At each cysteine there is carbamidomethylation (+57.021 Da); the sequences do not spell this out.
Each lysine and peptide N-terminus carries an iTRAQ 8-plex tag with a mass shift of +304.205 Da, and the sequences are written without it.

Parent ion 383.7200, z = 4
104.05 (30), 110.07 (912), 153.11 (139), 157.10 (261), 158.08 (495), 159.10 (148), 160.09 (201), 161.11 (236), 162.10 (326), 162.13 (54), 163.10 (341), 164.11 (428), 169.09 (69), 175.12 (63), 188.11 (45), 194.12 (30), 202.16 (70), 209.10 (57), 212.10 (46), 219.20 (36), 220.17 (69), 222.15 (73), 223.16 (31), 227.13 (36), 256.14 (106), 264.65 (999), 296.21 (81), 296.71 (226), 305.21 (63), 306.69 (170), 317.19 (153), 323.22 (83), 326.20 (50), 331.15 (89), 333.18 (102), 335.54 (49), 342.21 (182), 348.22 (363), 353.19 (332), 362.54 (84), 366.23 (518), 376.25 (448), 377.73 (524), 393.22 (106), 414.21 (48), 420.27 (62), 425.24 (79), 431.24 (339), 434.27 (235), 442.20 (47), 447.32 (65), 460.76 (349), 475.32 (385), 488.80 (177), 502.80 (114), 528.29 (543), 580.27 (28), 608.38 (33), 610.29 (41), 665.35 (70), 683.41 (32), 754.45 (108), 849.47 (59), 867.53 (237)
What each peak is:
* 264.65 = y5(2+)
* 110.07 = imm H
* 528.29 = y5
* 377.73 = b5(2+)
* 376.25 = b1
* 475.32 = b2
* 460.76 = y9(2+)
* 431.24 = y4
* 353.19 = y10(3+)
* 867.53 = b6
* 434.27 = b6(2+)
* 342.21 = b4(2+)
* 306.69 = b3(2+)
* 317.19 = y3
* 502.80 = b7(2+)
* 754.45 = b5
* 256.14 = y5-17(2+)
* 393.22 = internal-HAAL
* 333.18 = y6(2+)
* 425.24 = y8(2+)
* 665.35 = y6
* 447.32 = a2
* 175.12 = y1
* 305.21 = intact tag
* 849.47 = y8
* 209.10 = internal-HA
* 335.54 = b7(3+)
* 414.21 = y4-17
* 212.10 = internal-PN
* 683.41 = b4
Proposed peptides: {"AVHAALHPNAAR": "good"}
Modifications: only the fixed ones
Chemical formula: C60[13C]7H110N23[15N]O17
Calculated mass: 1530.8686 Da
Precursor mass error: -11.5 ppm
Cleavages seen: 10 of 11
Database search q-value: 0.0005
From protein: Uncharacterized protein (PTTT1_LOCUS1119, A0A8J9X001)
Protein positions: 15-26
Species: Phaeodactylum tricornutum
Measured neutral mass: 1530.851 Da

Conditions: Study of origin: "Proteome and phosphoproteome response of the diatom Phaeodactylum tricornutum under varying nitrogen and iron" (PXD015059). The sample was taken from Phaeodactylum tricornutum. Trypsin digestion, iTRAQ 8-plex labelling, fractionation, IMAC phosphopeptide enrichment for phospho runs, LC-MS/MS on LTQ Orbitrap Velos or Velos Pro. The sample was digested using trypsin. Spectrometer: LTQ Orbitrap Velos.